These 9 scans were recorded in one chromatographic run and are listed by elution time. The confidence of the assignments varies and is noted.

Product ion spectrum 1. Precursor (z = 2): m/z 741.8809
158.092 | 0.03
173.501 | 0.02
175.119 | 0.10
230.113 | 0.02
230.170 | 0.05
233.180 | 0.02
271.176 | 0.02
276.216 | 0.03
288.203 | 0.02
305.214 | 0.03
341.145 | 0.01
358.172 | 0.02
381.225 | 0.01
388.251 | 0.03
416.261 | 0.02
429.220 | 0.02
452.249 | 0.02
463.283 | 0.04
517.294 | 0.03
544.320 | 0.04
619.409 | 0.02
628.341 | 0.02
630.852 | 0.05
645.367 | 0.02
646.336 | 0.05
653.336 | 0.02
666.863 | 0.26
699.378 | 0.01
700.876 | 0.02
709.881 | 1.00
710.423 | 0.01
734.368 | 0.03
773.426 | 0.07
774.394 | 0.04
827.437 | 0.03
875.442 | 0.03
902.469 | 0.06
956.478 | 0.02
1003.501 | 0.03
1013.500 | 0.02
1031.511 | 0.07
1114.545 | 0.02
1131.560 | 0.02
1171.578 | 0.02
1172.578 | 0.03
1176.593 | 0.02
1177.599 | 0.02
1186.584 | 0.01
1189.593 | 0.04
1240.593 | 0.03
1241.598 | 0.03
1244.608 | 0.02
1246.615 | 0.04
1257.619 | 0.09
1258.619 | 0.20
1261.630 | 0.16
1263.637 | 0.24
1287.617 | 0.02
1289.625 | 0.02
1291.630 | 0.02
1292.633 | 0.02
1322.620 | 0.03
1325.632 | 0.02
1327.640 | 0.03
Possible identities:
1. (tmtpro)-M(ox)EEQTQQIR - good, 90%
Annotation:
  175.119 y1 +R
  288.203 y2 +I
  416.261 y3 +Q
  544.320 y4 +Q
  645.367 y5 +T
  773.426 y6 +Q
  902.469 y7 +E
  1031.511 y8 +E
  452.249 b1 +(tmtpro)-M(ox)
  158.092 y1-NH3
  271.176 y2-NH3
  628.341 y5-NH3
  1013.500 y8-H2O
  517.294 b2-CH4SO
  646.336 b3-CH4SO
  774.394 b4-CH4SO
  875.442 b5-CH4SO
  1003.501 b6-CH4SO
  1131.560 b7-CH4SO
  709.881 prec-CH4SO 2+
  305.214 intact tag

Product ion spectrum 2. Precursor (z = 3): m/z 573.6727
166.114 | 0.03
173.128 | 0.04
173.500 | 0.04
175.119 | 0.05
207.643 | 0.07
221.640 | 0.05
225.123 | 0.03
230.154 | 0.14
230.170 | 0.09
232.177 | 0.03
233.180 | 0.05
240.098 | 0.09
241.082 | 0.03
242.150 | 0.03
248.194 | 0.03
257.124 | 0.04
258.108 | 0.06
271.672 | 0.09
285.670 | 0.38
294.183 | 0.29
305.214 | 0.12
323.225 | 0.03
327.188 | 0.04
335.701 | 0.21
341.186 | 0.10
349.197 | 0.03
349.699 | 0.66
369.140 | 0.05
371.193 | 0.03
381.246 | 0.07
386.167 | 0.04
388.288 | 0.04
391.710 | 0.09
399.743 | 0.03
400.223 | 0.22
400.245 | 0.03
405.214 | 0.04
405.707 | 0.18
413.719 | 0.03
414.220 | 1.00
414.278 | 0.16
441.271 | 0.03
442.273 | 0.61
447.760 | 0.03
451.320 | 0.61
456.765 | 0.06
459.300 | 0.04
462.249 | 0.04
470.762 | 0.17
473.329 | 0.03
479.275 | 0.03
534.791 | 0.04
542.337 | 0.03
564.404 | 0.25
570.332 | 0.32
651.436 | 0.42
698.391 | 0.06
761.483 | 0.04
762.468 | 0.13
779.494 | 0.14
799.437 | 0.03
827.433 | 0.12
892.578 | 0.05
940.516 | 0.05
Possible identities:
1. (tmtpro)-HQQELQSLK(tmtpro) - firm, 99%
Annotation:
  451.320 y1 +K(tmtpro)
  564.404 y2 +L
  651.436 y3 +S
  779.494 y4 +Q
  892.578 y5 +L
  442.273 b1 +(tmtpro)-H
  221.640 b1 2+
  570.332 b2 +Q
  285.670 b2 2+
  698.391 b3 +Q
  349.699 b3 2+
  827.433 b4 +E
  414.220 b4 2+
  940.516 b5 +L
  470.762 b5 2+
  534.791 b6 2+ +Q
  761.483 y4-H2O
  762.468 y4-NH3
  381.246 y4-H2O 2+
  341.186 b3-NH3 2+
  405.214 b4-H2O 2+
  405.707 b4-NH3 2+
  462.249 b5-NH3 2+
  414.278 a1
  542.337 a2
  799.437 a4
  240.098 internal-QE-H2O
  242.150 internal-LQ
  257.124 internal-QQ
  258.108 internal-QE
  371.193 internal-QEL
  386.167 internal-QQE
  305.214 intact tag

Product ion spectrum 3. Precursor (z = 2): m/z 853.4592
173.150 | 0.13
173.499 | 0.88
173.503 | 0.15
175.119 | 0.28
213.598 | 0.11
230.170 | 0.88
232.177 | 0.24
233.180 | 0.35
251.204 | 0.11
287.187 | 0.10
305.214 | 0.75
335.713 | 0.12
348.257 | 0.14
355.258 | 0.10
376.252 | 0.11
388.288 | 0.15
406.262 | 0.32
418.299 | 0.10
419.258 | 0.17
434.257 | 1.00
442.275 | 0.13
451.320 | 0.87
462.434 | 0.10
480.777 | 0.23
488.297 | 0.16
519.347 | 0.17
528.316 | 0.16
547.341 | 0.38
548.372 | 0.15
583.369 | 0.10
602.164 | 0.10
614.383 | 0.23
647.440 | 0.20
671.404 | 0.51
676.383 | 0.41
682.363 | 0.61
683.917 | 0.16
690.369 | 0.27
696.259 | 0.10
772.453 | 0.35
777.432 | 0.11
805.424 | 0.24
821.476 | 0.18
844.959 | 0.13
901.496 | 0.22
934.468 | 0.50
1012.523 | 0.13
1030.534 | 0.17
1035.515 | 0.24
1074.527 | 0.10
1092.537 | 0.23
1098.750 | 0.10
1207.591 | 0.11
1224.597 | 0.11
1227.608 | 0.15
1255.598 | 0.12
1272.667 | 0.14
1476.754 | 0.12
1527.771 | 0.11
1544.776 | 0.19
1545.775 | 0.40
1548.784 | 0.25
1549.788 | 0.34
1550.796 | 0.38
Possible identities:
1. (tmtpro)-ELEEETGYK(tmtpro) - firm, 99%
Annotation:
  451.320 y1 +K(tmtpro)
  614.383 y2 +Y
  671.404 y3 +G
  772.453 y4 +T
  901.496 y5 +E
  1030.534 y6 +E
  1272.667 y8 +LE
  434.257 b1 +(tmtpro)-E
  547.341 b2 +L
  676.383 b3 +E
  805.424 b4 +E
  934.468 b5 +E
  1035.515 b6 +T
  1092.537 b7 +G
  1255.598 b8 +Y
  1012.523 y6-H2O
  1074.527 b7-H2O
  406.262 a1
  519.347 a2
  777.432 a4
  1227.608 a8
  305.214 intact tag

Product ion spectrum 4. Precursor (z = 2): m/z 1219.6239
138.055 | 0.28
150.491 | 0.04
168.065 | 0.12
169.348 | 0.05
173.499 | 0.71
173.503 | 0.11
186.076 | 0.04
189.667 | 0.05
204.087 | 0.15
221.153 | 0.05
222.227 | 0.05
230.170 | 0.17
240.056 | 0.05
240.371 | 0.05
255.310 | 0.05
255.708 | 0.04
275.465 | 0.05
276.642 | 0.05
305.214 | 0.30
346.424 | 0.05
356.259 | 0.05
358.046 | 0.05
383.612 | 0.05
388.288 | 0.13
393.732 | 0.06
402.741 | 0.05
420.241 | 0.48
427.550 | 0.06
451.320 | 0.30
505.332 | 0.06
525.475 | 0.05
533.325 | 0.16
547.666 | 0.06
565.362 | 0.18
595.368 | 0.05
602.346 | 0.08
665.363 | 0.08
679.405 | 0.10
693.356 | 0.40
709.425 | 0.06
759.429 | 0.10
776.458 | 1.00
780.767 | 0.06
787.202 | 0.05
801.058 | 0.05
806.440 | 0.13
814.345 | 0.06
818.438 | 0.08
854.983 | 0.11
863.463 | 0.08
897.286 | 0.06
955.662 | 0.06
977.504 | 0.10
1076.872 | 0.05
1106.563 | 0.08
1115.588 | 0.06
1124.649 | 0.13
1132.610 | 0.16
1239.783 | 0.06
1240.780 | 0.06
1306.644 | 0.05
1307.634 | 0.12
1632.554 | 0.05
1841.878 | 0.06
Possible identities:
1. (tmtpro)-DIC(cam)IGNQSNPC(cam)VPNNK(tmtpro) - firm, 99%
Annotation:
  451.320 y1 +K(tmtpro)
  565.362 y2 +N
  679.405 y3 +N
  776.458 y4 +P
  1132.610 y7 +PC(cam)V
  420.241 b1 +(tmtpro)-D
  533.325 b2 +I
  693.356 b3 +C(cam)
  806.440 b4 +I
  863.463 b5 +G
  977.504 b6 +N
  1306.644 b9 +QSN
  759.429 y4-NH3
  1115.588 y7-NH3
  505.332 a2
  665.363 a3
  305.214 intact tag

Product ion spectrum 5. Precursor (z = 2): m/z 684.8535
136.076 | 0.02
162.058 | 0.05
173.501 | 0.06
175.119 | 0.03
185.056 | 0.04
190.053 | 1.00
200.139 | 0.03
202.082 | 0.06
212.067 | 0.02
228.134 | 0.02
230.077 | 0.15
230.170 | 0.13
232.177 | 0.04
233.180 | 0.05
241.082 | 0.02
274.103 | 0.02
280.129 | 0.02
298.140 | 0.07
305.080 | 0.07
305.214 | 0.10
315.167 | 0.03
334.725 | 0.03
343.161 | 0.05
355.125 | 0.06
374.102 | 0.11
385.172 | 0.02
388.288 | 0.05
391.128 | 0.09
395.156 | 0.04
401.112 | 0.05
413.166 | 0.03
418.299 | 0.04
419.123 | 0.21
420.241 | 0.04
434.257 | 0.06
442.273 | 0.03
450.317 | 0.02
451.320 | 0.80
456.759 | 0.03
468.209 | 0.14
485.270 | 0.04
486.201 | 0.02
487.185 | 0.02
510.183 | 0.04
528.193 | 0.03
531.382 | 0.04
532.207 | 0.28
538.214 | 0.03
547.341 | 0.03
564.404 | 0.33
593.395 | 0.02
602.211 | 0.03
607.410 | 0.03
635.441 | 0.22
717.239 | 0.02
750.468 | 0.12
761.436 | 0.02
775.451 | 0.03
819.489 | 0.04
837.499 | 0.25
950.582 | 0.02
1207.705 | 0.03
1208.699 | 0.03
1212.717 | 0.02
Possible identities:
1. (ac)-M(ox)DNLSDALK(tmtpro) - firm, 99%
Annotation:
  451.320 y1 +K(tmtpro)
  564.404 y2 +L
  635.441 y3 +A
  750.468 y4 +D
  837.499 y5 +S
  950.582 y6 +L
  190.053 b1 +(ac)-M(ox)
  305.080 b2 +D
  419.123 b3 +N
  532.207 b4 +L
  819.489 y5-H2O
  241.082 b2-CH4SO
  355.125 b3-CH4SO
  401.112 b3-H2O
  468.209 b4-CH4SO
  602.211 b5-NH3
  717.239 b6-NH3
  162.058 a1
  391.128 a3
  200.139 internal-NL-CO
  202.082 internal-DN-CO
  228.134 internal-NL
  230.077 internal-DN
  274.103 internal-SDA
  315.167 internal-NLS
  343.161 internal-DNL
  305.214 intact tag

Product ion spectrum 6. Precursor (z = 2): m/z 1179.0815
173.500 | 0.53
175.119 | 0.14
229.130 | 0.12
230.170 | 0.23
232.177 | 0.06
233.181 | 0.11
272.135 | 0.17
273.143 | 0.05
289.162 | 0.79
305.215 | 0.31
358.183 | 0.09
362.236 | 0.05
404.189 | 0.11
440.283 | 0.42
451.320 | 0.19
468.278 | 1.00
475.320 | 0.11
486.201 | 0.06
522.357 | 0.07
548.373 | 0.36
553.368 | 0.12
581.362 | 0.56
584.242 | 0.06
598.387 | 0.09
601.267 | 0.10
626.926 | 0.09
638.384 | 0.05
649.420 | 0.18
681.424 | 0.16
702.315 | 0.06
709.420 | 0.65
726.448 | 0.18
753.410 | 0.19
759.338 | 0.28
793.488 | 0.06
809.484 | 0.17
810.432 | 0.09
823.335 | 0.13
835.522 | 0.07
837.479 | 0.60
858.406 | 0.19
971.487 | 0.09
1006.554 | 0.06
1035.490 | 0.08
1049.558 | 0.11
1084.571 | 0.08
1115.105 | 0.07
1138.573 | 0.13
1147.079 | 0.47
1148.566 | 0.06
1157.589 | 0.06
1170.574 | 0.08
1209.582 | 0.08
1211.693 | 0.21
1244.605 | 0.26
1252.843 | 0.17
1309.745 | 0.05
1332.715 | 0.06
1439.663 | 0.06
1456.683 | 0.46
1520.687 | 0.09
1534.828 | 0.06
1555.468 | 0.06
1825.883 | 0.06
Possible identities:
1. (tmtpro)-YLQQPDC(cam)LLVGTNM(ox)DNR - firm, 99%
Annotation:
  175.119 y1 +R
  289.162 y2 +N
  404.189 y3 +D
  823.335 y7
  1035.490 y9 +LV
  1148.566 y10 +L
  1520.687 y13 +PDC(cam)
  468.278 b1 +(tmtpro)-Y
  581.362 b2 +L
  709.420 b3 +Q
  837.479 b4 +Q
  1049.558 b6 +PD
  1209.582 b7 +C(cam)
  1534.828 b10 +LLV
  272.135 y2-NH3
  601.267 y5-CH4SO
  702.315 y6-CH4SO
  759.338 y7-CH4SO
  858.406 y8-CH4SO
  971.487 y9-CH4SO
  1084.571 y10-CH4SO
  1244.605 y11-CH4SO
  1456.683 y13-CH4SO
  1825.883 y16-CH4SO
  440.283 a1
  553.368 a2
  681.424 a3
  809.484 a4
  1147.079 prec-CH4SO 2+
  1170.574 prec-NH3 2+
  486.201 internal-PDC(cam)L
  305.215 intact tag

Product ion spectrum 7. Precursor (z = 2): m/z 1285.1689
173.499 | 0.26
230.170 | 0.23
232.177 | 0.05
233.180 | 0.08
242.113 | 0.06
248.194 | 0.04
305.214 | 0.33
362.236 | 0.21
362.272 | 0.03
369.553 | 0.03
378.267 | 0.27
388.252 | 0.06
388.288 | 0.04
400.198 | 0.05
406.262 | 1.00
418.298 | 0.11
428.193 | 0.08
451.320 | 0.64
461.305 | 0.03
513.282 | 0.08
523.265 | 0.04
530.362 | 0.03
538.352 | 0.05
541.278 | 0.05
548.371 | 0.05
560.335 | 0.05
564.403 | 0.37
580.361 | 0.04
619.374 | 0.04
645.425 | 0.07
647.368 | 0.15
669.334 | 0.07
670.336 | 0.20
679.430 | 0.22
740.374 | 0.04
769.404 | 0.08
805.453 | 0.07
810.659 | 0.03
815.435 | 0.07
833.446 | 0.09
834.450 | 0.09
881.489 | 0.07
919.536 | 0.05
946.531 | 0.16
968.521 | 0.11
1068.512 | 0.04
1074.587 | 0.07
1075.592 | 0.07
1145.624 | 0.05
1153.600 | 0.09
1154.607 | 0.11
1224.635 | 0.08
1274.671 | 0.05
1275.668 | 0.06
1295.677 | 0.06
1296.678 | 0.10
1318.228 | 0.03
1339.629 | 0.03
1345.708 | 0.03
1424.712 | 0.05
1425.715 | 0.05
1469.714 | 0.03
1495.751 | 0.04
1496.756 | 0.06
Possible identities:
1. (tmtpro)-TPGSWLQAEAAGQSSDDIK(tmtpro) - firm, 99%
Annotation:
  451.320 y1 +K(tmtpro)
  564.403 y2 +I
  679.430 y3 +D
  881.489 y5 +SD
  968.521 y6 +S
  1153.600 y8 +GQ
  1224.635 y9 +A
  1295.677 y10 +A
  1424.712 y11 +E
  1495.751 y12 +A
  406.262 b1 +(tmtpro)-T
  560.335 b3 +PG
  647.368 b4 +S
  833.446 b5 +W
  946.531 b6 +L
  1074.587 b7 +Q
  1145.624 b8 +A
  1274.671 b9 +E
  1345.708 b10 +A
  815.435 b5-H2O
  378.267 a1
  619.374 a4
  805.453 a5
  242.113 internal-PGS
  428.193 internal-PGSW
  541.278 internal-PGSWL
  669.334 internal-PGSWLQ
  305.214 intact tag
  834.450 b5 13C
  1075.592 b7 13C
  1154.607 y8 13C
  1275.668 b9 13C
  1425.715 y11 13C
  1496.756 y12 13C

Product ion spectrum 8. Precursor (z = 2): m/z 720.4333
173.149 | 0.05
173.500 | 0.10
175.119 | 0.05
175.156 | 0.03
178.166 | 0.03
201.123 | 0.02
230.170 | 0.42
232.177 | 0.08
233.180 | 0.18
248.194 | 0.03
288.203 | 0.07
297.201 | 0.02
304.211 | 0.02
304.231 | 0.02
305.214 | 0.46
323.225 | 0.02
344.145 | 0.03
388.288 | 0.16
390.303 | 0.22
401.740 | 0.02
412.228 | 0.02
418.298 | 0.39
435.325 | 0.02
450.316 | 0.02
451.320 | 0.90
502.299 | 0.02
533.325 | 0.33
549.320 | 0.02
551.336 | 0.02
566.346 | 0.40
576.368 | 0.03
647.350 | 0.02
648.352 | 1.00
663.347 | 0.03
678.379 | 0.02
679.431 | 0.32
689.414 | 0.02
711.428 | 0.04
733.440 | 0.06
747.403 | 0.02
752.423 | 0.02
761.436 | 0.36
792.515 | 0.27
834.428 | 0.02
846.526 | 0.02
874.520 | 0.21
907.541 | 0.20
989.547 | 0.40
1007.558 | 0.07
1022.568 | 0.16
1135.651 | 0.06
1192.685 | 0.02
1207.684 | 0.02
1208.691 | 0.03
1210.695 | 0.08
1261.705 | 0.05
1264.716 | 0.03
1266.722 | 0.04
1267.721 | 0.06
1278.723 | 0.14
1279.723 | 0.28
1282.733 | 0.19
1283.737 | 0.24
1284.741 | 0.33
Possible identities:
1. (tmtpro)-IDDILDK(tmtpro) - tentative, 60%
2. (tmtpro)-IDDLIDK(tmtpro) - speculative, 35%
Annotation, taking the likeliest candidate:
  451.320 y1 +K(tmtpro)
  566.346 y2 +D
  679.431 y3 +L
  792.515 y4 +I
  907.541 y5 +D
  1022.568 y6 +D
  418.298 b1 +(tmtpro)-I
  533.325 b2 +D
  648.352 b3 +D
  761.436 b4 +I
  874.520 b5 +L
  989.547 b6 +D
  549.320 y2-NH3
  390.303 a1
  733.440 a4
  846.526 a5
  711.428 prec-H2O 2+
  344.145 internal-DDI
  305.214 intact tag

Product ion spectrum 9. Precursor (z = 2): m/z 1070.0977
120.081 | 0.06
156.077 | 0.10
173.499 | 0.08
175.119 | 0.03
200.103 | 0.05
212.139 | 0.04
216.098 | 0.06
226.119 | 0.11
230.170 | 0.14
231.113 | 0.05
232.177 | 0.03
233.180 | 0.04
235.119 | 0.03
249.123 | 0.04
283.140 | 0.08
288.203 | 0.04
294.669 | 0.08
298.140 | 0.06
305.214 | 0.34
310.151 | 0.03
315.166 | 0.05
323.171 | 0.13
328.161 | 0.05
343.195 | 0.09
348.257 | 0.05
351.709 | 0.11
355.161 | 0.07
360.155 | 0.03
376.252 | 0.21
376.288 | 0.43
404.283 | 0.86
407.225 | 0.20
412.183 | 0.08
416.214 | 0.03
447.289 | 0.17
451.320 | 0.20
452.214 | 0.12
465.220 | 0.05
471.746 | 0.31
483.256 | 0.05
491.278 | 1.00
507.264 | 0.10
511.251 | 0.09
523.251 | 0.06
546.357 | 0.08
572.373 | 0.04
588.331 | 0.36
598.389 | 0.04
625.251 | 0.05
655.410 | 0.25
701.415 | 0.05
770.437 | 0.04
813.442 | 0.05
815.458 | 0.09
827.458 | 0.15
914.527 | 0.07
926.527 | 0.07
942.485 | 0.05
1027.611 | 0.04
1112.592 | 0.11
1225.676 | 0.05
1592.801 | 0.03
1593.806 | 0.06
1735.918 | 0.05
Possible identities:
1. (tmtpro)-VPAENVLGEVGDGFK(tmtpro) - firm, 99%
Annotation:
  451.320 y1 +K(tmtpro)
  598.389 y2 +F
  655.410 y3 +G
  770.437 y4 +D
  827.458 y5 +G
  926.527 y6 +V
  1112.592 y8 +GE
  1225.676 y9 +L
  1735.918 y14
  404.283 b1 +(tmtpro)-V
  572.373 b3 +PA
  701.415 b4 +E
  815.458 b5 +N
  914.527 b6 +V
  1027.611 b7 +L
  376.288 a1
  298.140 internal-PAE
  412.183 internal-PAEN
  511.251 internal-PAENV
  120.081 imm. F
  305.214 intact tag

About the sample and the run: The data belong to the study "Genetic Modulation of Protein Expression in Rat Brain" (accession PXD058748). The sample derives from Rattus norvegicus. Experimental condition: material: whole brain. The sample was digested using trypsin. The instrument was Orbitrap Fusion, and the fragmentation method was HCD.